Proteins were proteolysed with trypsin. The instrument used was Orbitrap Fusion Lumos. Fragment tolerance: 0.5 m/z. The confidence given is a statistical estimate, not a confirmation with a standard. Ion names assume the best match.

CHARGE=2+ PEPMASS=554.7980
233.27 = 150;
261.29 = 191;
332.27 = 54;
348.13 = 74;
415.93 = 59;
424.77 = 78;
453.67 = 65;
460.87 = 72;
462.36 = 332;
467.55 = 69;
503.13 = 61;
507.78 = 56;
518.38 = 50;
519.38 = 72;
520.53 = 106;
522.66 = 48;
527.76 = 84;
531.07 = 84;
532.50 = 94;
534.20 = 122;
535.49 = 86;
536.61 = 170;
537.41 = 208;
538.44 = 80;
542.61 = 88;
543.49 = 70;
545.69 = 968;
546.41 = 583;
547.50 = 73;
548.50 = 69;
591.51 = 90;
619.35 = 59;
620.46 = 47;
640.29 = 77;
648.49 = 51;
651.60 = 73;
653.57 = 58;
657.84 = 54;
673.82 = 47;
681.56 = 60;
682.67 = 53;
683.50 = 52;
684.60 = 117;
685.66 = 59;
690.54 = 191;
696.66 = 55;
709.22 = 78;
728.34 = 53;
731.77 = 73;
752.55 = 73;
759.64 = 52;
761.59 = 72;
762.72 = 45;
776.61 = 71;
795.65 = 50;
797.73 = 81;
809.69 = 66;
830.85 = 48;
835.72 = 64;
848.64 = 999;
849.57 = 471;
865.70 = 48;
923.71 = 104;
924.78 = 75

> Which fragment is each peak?
y5 (591.51) | y6 +V (690.54) | y7 +A (761.59) | y8 +S (848.64) | b2 +FL (261.29) | b5 +SAV (518.38) | a2 (233.27) | precursor-H2O++ (545.69) | y7 13C (762.72)

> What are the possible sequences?
FLSAVDESIK, confident, 99%

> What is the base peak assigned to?
The ion y8 gives the peak at m/z 848.64; it corresponds to the last 8 residues (SAVDESIK), charge 1+.

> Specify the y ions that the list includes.
y5, y6, y7 and y8.

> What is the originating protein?
Amidase domain-containing protein (SELMODRAFT_270796, D8REY0), residues 154 to 163; the same sequence is also encoded elsewhere (other genes: 1).